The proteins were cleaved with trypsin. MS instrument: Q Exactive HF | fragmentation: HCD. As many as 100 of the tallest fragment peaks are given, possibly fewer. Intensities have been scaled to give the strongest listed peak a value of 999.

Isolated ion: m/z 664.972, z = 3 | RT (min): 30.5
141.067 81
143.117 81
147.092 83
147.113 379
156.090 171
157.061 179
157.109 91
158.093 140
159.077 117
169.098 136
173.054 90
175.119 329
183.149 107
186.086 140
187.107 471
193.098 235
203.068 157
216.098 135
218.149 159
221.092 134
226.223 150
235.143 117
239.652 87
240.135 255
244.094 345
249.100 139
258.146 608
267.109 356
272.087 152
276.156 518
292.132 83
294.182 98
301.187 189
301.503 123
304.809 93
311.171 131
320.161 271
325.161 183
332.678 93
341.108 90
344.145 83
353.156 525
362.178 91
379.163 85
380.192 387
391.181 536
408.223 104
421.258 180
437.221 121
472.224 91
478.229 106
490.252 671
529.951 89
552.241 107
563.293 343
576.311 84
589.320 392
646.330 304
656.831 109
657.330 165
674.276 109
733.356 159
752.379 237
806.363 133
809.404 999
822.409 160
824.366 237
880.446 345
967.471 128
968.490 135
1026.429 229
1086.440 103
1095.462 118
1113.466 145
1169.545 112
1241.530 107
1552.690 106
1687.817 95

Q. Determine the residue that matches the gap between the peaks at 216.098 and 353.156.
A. Gap of 137.058 observed, consistent with residue mass 137.059 for histidine (H).

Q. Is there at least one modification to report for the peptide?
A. Yes, it carries carbamidomethylation on C8.

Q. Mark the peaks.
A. 141.067: int(SA-H2O) | 147.113: y1 | 159.077: int(SA) | 193.098: int(GY-CO) | 203.068: int(SD) | 216.098: b3 | 221.092: int(GY) | 258.146: y2-H2O | 276.156: y2 | 292.132: int(AGY) | 320.161: int(GYV) | 325.161: a4 | 332.678: b7++ | 344.145: int(VDE) | 353.156: b4 | 379.163: int(SAGY) | 391.181: y3 | 472.224: int(PLTC[Carbamidomethyl]) | 490.252: y4 | 563.293: b6 | 589.320: y5 | 646.330: b7-H2O | 752.379: y6 | 806.363: b8-H2O | 809.404: y7 | 824.366: b8 | 880.446: y8 | 967.471: y9 | 1026.429: b10 | 1095.462: b11-H2O | 1113.466: b11 | 1169.545: y11 | 1241.530: b13

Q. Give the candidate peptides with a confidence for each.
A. SGAHPLTC[Carbamidomethyl]SDSAGYVVDEK - 99%